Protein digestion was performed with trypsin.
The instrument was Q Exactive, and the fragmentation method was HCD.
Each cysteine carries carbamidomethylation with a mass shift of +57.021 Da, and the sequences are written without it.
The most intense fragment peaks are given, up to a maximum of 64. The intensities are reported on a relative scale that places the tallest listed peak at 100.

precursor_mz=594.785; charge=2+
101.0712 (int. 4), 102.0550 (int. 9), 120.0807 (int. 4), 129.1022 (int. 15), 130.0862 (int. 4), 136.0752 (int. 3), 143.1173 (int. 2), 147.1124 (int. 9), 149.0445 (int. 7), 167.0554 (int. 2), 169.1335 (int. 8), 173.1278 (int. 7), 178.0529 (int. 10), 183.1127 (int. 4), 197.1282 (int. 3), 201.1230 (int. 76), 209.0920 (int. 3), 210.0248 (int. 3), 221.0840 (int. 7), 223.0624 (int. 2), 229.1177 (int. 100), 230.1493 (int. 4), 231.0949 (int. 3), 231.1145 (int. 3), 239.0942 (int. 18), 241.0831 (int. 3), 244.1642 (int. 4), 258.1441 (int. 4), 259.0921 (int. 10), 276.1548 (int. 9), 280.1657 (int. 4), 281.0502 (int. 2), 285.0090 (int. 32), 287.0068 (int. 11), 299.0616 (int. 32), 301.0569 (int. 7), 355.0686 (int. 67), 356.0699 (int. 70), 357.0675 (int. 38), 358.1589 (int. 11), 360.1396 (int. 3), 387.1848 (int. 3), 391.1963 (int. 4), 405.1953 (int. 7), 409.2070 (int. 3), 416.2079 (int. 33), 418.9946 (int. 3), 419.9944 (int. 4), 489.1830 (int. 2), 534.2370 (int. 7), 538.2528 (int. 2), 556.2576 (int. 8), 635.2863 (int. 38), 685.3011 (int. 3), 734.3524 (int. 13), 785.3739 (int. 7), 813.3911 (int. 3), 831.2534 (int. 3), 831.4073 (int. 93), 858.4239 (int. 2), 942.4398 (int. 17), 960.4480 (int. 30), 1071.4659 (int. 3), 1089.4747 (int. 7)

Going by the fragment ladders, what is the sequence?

The 2+ precursor at m/z 594.785 corresponds to a neutral mass of 1187.555 Da.

y series, read from the C-terminus, beginning at water plus a proton (19.018):
y1 147.1124: +128.0946 = K
y2 276.1548: +129.0424 = E
y3 405.1953: +129.0405 = E
y4 534.2370: +129.0417 = E
y5 635.2863: +101.0493 = T
y6 734.3524: +99.0661 = V
y7 831.4073: +97.0549 = P
y8 960.4480: +129.0407 = E
Step from the final y ion to the whole peptide (MH+): 228.11 = possibly D + L/I, or E + V (order not shown)

b series, reading in from the N-terminus, initial value a proton (1.007):
b2 229.1177: +228.1104 = possibly D + L/I, or E + V, or M + P (order not shown)
b3 358.1589: +129.0412 = E

These singly charged ions give only part of the sequence: [228.1104 Da]EPVTEEEK.

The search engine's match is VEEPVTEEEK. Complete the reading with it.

228.1104: VE, 228.111 by calculation
Peptide mass: 1187.556 Da (calculated).

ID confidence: 99%
Fragment assignments: 229.1177 b2 | 831.4073 y7 | 201.1230 a2 | 635.2863 y5 | 416.2079 y7^2 | 960.4480 y8 | 942.4398 y8-H2O | 129.1022 y1-H2O | 734.3524 y6 | 358.1589 b3 | 259.0921 internal-EE | 102.0550 imm. E | 276.1548 y2 | 147.1124 y1 | 556.2576 internal-PVTEE | 169.1335 internal-PV-CO | 534.2370 y4 | 405.1953 y3 | 130.0862 y1-NH3 | 258.1441 y2-H2O | 685.3011 internal-PVTEEE | 387.1848 y3-H2O | 197.1282 internal-PV | 813.3911 y7-H2O | 241.0831 internal-EE-H2O | 231.0949 internal-TE | 360.1396 internal-TEE | 489.1830 internal-TEEE